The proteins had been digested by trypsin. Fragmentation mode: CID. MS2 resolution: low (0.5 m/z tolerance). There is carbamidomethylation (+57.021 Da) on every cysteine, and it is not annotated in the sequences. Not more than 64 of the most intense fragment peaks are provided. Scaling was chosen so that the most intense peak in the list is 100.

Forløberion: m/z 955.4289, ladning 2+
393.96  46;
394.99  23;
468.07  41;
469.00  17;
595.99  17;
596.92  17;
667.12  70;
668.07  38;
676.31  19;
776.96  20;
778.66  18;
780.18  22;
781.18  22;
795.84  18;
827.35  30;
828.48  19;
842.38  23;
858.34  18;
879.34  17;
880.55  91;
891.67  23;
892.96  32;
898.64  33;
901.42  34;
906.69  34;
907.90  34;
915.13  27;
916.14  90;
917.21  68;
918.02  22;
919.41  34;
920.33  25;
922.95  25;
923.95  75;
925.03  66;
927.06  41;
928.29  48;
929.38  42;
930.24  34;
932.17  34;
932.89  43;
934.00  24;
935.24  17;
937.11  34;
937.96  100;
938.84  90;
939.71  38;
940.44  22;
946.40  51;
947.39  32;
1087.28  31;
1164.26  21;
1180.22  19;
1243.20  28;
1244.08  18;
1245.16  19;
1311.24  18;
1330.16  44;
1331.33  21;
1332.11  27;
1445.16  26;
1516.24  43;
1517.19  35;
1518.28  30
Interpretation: M[Oxidation]FVADGGECFIAQSYAK
Probability: 99%
Mods: oxidation on M1; Chemical formula: C84H124N20O27S2; Theoretical neutral mass: 1908.8386 Da; Precursor error: +2.4 ppm; Bonds covered: 9 of 16; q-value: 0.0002; Order not shown by the fragments: M1-V3, G6-E8, S14-K17
Marked peaks:
393.96  b3
468.07  y4
469.00  y4 13C
595.99  y5
667.12  y6
668.07  y6 13C
780.18  y7
927.06  y8
946.40  precursor-H2O++
1087.28  y9
1243.20  b11
1244.08  b11 13C
1330.16  y12
1331.33  y12 13C
1445.16  y13
1516.24  y14
1517.19  y14 13C